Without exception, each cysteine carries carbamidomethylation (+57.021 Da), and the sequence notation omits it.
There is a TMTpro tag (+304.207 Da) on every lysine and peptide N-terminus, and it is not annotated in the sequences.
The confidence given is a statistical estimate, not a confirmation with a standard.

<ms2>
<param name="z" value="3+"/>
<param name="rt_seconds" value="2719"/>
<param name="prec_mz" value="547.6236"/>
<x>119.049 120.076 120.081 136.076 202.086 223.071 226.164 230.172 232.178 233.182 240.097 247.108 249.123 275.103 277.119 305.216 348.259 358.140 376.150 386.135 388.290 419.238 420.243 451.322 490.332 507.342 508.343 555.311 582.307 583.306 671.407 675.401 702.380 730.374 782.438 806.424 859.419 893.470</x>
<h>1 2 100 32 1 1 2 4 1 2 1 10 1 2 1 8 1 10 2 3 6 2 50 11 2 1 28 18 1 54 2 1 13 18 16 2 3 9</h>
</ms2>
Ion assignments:
mz,ion
120.081,immonium F
136.076,immonium Y
226.164,y1++
247.108,int Q[Ammonia-loss]Y-CO
249.123,int FE-CO
275.103,int Q[Ammonia-loss]Y
277.119,int FE
305.216,whole tag
420.243,b1+
451.322,y1+
490.332,y2-H2O+
508.343,y2+
555.311,a2+
583.306,b2+
671.407,y3+
702.380,a3+
730.374,b3+
782.438,y4+
859.419,b4+
893.470,y5-H2O+
Best candidate: DYFEQ[Ammonia-loss]YGK 0.90
Mods: ammonia loss on Q5; Elemental formula: C65[13C]14H111N11[15N]4O22; Calculated mass: 1639.8379 Da; Matched intensity: 90%; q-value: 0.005; Residues whose order the peaks leave open: none

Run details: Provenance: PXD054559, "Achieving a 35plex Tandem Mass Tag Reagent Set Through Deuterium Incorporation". Species: Homo sapiens. The sample: material: cells. For digestion, trypsin was used. How were the ions fragmented? By HCD.